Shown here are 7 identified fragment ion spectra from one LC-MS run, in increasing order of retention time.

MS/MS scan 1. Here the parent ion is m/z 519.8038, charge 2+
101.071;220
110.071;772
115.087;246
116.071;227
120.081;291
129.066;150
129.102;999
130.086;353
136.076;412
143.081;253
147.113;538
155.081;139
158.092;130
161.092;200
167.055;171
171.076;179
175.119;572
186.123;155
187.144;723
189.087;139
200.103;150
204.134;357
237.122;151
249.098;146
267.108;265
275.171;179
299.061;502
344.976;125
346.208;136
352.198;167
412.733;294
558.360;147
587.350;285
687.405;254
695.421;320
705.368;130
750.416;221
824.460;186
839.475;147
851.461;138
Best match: TIHEVIAAGK, probable, 90%
Precursor mass error: +5.9 ppm
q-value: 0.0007
Neutral mass: 1037.593 Da
Ions assigned: 147.113 (y1); 204.134 (y2); 275.171 (y3); 346.208 (y4); 558.360 (y6); 687.405 (y7); 824.460 (y8); 412.733 (y8++); 352.198 (b3); 129.102 (y1-H2O); 130.086 (y1-NH3); 186.123 (y2-H2O); 187.144 (a2); 200.103 (internal AAG); 110.071 (Imm-H)

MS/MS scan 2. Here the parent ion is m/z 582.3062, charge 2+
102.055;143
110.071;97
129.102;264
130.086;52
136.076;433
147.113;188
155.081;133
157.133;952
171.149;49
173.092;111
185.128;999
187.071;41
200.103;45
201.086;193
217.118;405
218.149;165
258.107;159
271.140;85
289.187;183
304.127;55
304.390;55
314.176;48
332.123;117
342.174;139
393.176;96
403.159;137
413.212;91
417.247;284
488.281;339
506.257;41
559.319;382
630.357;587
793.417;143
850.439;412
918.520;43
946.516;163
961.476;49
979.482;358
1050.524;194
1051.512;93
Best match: IAEGYAAAGAAAK, secure, 99%
Precursor mass error: -0.3 ppm
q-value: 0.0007
Neutral mass: 1162.598 Da
Ions assigned: 147.113 (y1); 218.149 (y2); 289.187 (y3); 417.247 (y5); 488.281 (y6); 559.319 (y7); 630.357 (y8); 793.417 (y9); 850.439 (y10); 979.482 (y11); 1050.524 (y12); 185.128 (b2); 314.176 (b3); 129.102 (y1-H2O); 130.086 (y1-NH3); 961.476 (y11-H2O); 157.133 (a2); 173.092 (internal AE-CO); 187.071 (internal EG); 200.103 (internal AAG); 201.086 (internal AE); 258.107 (internal AEG); 271.140 (internal AAAG); 102.055 (Imm-E); 136.076 (Imm-Y)

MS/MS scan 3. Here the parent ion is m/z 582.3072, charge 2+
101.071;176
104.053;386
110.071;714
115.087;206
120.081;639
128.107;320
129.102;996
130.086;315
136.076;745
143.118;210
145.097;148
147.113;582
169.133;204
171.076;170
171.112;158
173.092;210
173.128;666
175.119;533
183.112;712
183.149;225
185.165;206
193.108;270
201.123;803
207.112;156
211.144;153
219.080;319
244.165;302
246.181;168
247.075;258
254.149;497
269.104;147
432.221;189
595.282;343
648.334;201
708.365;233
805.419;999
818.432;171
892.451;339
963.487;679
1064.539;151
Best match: VTASPLYAGER, secure, 99%
Precursor mass error: +1.4 ppm
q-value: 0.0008
Neutral mass: 1162.600 Da
Ions assigned: 175.119 (y1); 432.221 (y4); 595.282 (y5); 708.365 (y6); 805.419 (y7); 892.451 (y8); 963.487 (y9); 1064.539 (y10); 201.123 (b2); 183.112 (b2-H2O); 254.149 (b3-H2O); 173.128 (a2); 244.165 (a3); 145.097 (internal TA-CO); 173.092 (internal TA); 183.149 (internal PL-CO); 211.144 (internal PL); 136.076 (Imm-Y)

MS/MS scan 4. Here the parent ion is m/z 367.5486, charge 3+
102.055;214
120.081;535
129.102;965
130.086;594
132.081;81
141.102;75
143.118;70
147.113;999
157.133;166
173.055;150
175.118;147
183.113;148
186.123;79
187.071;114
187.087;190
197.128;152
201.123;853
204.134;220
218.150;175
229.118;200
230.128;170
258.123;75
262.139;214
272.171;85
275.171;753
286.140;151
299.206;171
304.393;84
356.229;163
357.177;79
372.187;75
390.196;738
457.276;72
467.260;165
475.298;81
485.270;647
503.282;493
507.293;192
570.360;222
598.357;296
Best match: KGIGEILDGAK, secure, 99%
Precursor mass error: +0.2 ppm
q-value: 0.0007
Neutral mass: 1099.624 Da
Ions assigned: 147.113 (y1); 218.150 (y2); 275.171 (y3); 390.196 (y4); 503.282 (y5); 186.123 (b2); 299.206 (b3); 356.229 (b4); 485.270 (b5); 598.357 (b6); 129.102 (y1-H2O); 130.086 (y1-NH3); 201.123 (y2-NH3); 372.187 (y4-H2O); 187.087 (y4-NH3++); 141.102 (b3-H2O++); 467.260 (b5-H2O); 457.276 (a5); 570.360 (a6); 173.055 (internal DG); 187.071 (internal GE); 229.118 (internal LD); 286.140 (internal LDG); 357.177 (internal GIGE); 102.055 (Imm-E)

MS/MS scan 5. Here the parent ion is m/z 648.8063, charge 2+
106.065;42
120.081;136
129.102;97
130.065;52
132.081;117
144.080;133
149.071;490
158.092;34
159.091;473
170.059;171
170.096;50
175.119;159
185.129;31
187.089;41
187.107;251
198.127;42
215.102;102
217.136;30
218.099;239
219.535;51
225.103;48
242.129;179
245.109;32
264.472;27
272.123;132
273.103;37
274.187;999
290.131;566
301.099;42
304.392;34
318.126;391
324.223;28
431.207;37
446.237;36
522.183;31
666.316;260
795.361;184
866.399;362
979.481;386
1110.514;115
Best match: WMIAEGYGDVR, secure, 99%
Precursor mass error: +0.9 ppm
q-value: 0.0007
Neutral mass: 1295.598 Da
Ions assigned: 175.119 (y1); 274.187 (y2); 446.237 (y4); 666.316 (y6); 795.361 (y7); 866.399 (y8); 979.481 (y9); 1110.514 (y10); 318.126 (b2); 431.207 (b3); 158.092 (y1-NH3); 290.131 (a2); 185.129 (internal IA); 187.107 (internal DV-CO); 215.102 (internal DV); 272.123 (internal GDV); 159.091 (Imm-W)

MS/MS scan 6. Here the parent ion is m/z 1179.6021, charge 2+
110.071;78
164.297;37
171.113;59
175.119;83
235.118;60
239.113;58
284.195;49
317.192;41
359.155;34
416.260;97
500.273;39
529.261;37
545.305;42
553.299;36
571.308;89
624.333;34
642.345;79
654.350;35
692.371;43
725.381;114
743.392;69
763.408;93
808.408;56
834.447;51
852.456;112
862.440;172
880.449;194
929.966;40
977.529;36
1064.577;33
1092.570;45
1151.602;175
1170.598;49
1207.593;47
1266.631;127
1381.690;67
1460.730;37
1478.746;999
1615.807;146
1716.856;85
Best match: TTVVDAATHPVDSSTIAFEVAAR, probable, 90%
Precursor mass error: +1.4 ppm
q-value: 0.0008
Neutral mass: 2357.190 Da
Ions assigned: 175.119 (y1); 317.192 (y3); 416.260 (y4); 545.305 (y5); 692.371 (y6); 763.408 (y7); 1064.577 (y10); 1151.602 (y11); 1266.631 (y12); 1092.570 (b11); 1207.593 (b12); 1170.598 (precursor-H2O++); 359.155 (internal DAAT); 110.071 (Imm-H)

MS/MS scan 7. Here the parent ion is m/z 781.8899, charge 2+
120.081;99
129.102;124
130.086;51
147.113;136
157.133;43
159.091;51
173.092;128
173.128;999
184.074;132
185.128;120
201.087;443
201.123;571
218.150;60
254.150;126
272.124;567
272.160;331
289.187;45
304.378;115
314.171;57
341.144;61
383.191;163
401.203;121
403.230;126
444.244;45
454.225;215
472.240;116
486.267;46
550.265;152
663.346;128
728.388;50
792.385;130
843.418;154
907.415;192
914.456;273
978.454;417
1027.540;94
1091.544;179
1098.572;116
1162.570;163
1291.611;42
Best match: SIAEALADEIM(+15.99)NAAK, secure, 99%
Precursor mass error: -0.3 ppm
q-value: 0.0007
Neutral mass: 1561.765 Da
Ions assigned: 147.113 (y1); 218.150 (y2); 289.187 (y3); 403.230 (y4); 550.265 (y5); 663.346 (y6); 792.385 (y7); 907.415 (y8); 978.454 (y9); 1091.544 (y10); 1162.570 (y11); 1291.611 (y12); 201.123 (b2); 272.160 (b3); 401.203 (b4); 472.240 (b5); 129.102 (y1-H2O); 130.086 (y1-NH3); 486.267 (y5-CH4SO); 728.388 (y7-CH4SO); 843.418 (y8-CH4SO); 914.456 (y9-CH4SO); 1027.540 (y10-CH4SO); 1098.572 (y11-CH4SO); 254.150 (b3-H2O); 383.191 (b4-H2O); 454.225 (b5-H2O); 173.128 (a2); 444.244 (a5); 157.133 (internal IA-CO); 173.092 (internal AE-CO); 185.128 (internal IA); 201.087 (internal AE); 272.124 (internal AEA); 314.171 (internal IAE)

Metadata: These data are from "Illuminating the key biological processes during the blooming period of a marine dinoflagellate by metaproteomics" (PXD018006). Material from Prorocentrum donghaiense was analysed. The sample: material: cells (field phytoplankton); setting: coastal sea, dinoflagellate bloom area; extract: tryptic peptides, high-pH reversed-phase fraction. Digestion enzyme: trypsin. The instrument in this experiment was Q Exactive HF; ions were fragmented by HCD.